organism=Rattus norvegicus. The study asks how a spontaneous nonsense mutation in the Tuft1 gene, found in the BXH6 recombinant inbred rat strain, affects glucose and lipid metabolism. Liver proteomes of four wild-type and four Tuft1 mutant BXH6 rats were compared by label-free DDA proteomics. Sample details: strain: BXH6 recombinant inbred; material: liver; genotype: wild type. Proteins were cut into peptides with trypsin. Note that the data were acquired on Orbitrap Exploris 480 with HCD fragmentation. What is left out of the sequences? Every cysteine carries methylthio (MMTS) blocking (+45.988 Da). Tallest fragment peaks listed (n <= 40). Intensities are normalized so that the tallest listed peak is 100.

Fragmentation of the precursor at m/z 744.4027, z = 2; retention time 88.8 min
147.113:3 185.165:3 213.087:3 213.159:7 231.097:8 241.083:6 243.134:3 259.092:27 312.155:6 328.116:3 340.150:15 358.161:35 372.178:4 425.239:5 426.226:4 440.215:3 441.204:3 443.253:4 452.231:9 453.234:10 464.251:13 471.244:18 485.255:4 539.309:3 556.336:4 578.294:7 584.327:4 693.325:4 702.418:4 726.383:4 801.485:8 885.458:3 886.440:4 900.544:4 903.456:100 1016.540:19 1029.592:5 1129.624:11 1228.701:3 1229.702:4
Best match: EESLEVVNSILQK
Reliability: 98%
Could also be: none
Mods: none; Share of listed intensity explained: 19%; Protein match: 5'-nucleotidase (Nt5c3a, A6K120); Residues: 317-329; Species: Rattus norvegicus; Precursor neutral mass: 1486.791 Da
Peak annotations: b2 at 259.092 | a2 at 231.097 | y7 at 801.485 | b2-H2O at 241.083 | y9 at 1029.592 | y11 at 1229.702 | y8 at 900.544 | y6 at 702.418 | b4-H2O at 441.204 | y1 at 147.113 | b3-H2O at 328.116
Further peaks fit a co-eluting peptide: EEVLLPLDNPYGK (2+), giving b3 at 358.161 | y4 at 464.251 | b4 at 471.244 | y5 at 578.294 | b5 at 584.327 | y6 at 693.325 | y8 at 903.456 | y9 at 1016.540 | y10 at 1129.624 | y11 at 1228.701